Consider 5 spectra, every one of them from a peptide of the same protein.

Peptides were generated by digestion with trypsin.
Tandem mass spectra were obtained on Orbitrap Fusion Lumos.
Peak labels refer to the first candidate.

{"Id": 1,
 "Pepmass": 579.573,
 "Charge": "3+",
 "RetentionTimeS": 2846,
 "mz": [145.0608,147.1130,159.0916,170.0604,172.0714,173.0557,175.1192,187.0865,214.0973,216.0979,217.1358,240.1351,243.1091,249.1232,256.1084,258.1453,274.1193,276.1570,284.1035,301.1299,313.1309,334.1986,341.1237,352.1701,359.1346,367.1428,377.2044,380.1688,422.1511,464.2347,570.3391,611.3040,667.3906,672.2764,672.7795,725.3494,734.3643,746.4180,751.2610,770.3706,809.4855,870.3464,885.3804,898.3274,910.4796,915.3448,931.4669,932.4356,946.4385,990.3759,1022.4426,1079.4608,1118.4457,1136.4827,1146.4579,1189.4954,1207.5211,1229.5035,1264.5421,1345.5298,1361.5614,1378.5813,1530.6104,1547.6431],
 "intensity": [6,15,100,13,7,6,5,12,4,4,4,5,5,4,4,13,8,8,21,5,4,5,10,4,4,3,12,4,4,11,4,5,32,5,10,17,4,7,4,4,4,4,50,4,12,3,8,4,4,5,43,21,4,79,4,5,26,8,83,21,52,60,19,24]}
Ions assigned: y1 +K at 147.1130 | y2 +E at 276.1570 | y3 +T at 377.2044 | y4 +S at 464.2347 | y5 +F at 611.3040 | y6 +N at 725.3494 | y7 +C(+57.02) at 885.3804 | y8 +H at 1022.4426 | y9 +G at 1079.4608 | y10 +G at 1136.4827 | y11 +A at 1207.5211 | y12 +G at 1264.5421 | y13 +N at 1378.5813 | b2 +GD at 173.0557 | b3 +W at 359.1346 | y2-18 at 258.1453 | y11-18 at 1189.4954 | y13-17 at 1361.5614 | y14-17 at 1547.6431 | b3-18 at 341.1237 | a2 at 145.0608 | int(NG) at 172.0714 | int(NGA) at 243.1091 | int(WN) at 301.1299 | int(C(+57.02)NF) at 422.1511 | immonium W at 159.0916
Best hit: GDWNGAGGHC(+57.02)NFSTEK
Confidence: 99%

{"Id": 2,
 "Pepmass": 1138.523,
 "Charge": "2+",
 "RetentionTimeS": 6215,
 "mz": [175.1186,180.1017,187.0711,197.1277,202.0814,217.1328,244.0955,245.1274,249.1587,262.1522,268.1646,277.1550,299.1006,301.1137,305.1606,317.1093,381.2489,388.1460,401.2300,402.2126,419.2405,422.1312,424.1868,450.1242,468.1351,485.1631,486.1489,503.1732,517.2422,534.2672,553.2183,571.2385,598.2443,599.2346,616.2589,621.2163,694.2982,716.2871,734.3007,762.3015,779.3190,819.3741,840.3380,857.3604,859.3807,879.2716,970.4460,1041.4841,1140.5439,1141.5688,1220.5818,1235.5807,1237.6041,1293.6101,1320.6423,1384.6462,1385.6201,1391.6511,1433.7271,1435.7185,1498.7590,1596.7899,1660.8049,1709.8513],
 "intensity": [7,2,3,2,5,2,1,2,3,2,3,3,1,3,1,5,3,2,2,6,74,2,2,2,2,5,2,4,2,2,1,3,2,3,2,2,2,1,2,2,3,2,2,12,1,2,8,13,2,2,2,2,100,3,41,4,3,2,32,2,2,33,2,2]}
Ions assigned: y1 +R at 175.1186 | y3 +PF at 419.2405 | y4 +D at 534.2672 | y5 +C(+57.02) at 694.2982 | y6 +Y at 857.3604 | y7 +I at 970.4460 | y8 +A at 1041.4841 | y9 +V at 1140.5439 | y10 +P at 1237.6041 | y11 +M(+15.99) at 1384.6462 | b2 +GE at 187.0711 | b3 +N at 301.1137 | b4 +S at 388.1460 | b5 +D at 503.1732 | b6 +I at 616.2589 | b7 +Y at 779.3190 | y2-17 at 305.1606 | y3-18 at 401.2300 | y3-17 at 402.2126 | y4-17 at 517.2422 | y6-17 at 840.3380 | y10-17 at 1220.5818 | y11-64 at 1320.6423 | y12-64 at 1433.7271 | y13-64 at 1596.7899 | b5-18 at 485.1631 | b5-17 at 486.1489 | b6-18 at 598.2443 | b6-17 at 599.2346 | b7-17 at 762.3015 | int(PV) at 197.1277 | int(NS) at 202.0814 | int(PF-28) at 217.1328 | int(PF) at 245.1274 | int(IY-28) at 249.1587 | int(PVA) at 268.1646 | int(IY) at 277.1550 | int(NSD-18) at 299.1006 | int(NSD) at 317.1093 | int(PVAI) at 381.2489 | int(YLM(+15.99)) at 424.1868
Best hit: GENSDIYLM(+15.99)PVAIYC(+57.02)DPFR
Confidence: 99%

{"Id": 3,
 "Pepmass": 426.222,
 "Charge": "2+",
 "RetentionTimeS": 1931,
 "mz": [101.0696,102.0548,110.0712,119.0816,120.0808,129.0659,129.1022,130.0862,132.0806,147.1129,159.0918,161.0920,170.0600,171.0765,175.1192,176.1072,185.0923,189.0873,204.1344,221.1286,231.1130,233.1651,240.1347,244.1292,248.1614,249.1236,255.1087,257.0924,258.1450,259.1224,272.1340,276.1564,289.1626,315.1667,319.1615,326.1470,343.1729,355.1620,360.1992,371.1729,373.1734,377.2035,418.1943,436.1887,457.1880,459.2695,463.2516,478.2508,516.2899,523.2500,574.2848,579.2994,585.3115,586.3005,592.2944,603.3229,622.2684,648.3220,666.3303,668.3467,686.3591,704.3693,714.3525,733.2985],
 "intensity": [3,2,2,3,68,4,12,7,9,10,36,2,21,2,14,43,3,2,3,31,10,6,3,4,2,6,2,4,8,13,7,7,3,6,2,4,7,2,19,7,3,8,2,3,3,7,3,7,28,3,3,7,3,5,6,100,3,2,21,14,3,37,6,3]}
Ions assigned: y1 +R at 175.1192 | y2 +N at 289.1626 | y3 +A at 360.1992 | y4 +V at 459.2695 | y5 +G at 516.2899 | y6 +S at 603.3229 | y7 +T at 704.3693 | b2 +FT at 249.1236 | y2-17 at 272.1340 | y3-17 at 343.1729 | y6-18 at 585.3115 | y6-17 at 586.3005 | y7-18 at 686.3591 | b2-18 at 231.1130 | a2 at 221.1286 | int(TS-28) at 161.0920 | int(TS-18) at 171.0765 | int(TS) at 189.0873 | int(SGV) at 244.1292 | int(SGVA) at 315.1667 | immonium F at 120.0808
Best hit: FTSGVANR
Confidence: 99%

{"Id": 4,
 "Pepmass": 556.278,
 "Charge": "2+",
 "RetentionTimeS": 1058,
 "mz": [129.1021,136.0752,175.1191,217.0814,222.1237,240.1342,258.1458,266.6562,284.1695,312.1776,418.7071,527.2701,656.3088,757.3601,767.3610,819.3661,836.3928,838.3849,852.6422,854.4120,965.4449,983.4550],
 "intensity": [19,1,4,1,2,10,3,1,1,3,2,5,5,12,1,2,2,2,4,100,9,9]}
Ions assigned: y1 +R at 175.1191 | y2 +H at 312.1776 | y4 +TN at 527.2701 | y5 +E at 656.3088 | y6 +T at 757.3601 | y7 +P at 854.4120 | y8 +E at 983.4550 | b2 +KE at 258.1458 | y7-18^2 at 418.7071 | y8-18 at 965.4449 | b2-18 at 240.1342
Best hit: KEPTETNHR
Confidence: 99%

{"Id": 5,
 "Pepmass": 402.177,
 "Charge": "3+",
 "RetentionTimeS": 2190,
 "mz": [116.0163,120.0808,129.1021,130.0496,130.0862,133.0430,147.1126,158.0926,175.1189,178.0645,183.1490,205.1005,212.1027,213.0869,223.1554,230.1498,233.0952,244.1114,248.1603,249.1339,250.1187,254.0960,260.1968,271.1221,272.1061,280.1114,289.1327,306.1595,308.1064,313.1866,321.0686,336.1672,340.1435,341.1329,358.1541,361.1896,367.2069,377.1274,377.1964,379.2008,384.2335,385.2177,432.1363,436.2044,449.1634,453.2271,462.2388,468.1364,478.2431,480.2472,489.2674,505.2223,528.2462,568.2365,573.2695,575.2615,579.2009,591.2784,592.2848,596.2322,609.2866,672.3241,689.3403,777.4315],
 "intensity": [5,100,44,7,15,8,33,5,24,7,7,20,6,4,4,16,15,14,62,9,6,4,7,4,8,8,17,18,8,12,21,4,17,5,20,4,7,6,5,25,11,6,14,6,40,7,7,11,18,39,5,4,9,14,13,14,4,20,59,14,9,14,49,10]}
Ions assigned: y1 +K at 147.1126 | y2 +T at 248.1603 | y3 +M at 379.2008 | y4 +T at 480.2472 | y5 +E at 609.2866 | b2 +KC(+57.02) at 289.1327 | b3 +C(+57.02) at 449.1634 | b4 +F at 596.2322 | y1-18 at 129.1021 | y1-17 at 130.0862 | y2-18 at 230.1498 | y3-18 at 361.1896 | y4-18 at 462.2388 | y5-18 at 591.2784 | b2-18 at 271.1221 | b2-17 at 272.1061 | b3-17 at 432.1363 | b4-17 at 579.2009 | a4 at 568.2365 | int(TM-28) at 205.1005 | int(TM) at 233.0952 | int(C(+57.02)F-28) at 280.1114 | int(C(+57.02)F) at 308.1064 | int(C(+57.02)C(+57.02)) at 321.0686 | int(C(+57.02)C(+57.02)F) at 468.1364 | immonium F at 120.0808 | immonium C(cam) at 133.0430
Best hit: KC(+57.02)C(+57.02)FETMTK
Confidence: 99%

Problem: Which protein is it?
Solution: Glutamine synthetase (g.12758, A0A1B6FKB6, Cuerna arida).

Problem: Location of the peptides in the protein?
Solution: GENSDIYLMPVAIYCDPFR (103-121), KEPTETNHR (137-145), KCCFETMTK (146-154), GDWNGAGGHCNFSTEK (276-291), FTSGVANR (343-350).

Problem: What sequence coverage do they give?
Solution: Sequence coverage is 15% (61 of 394 residues).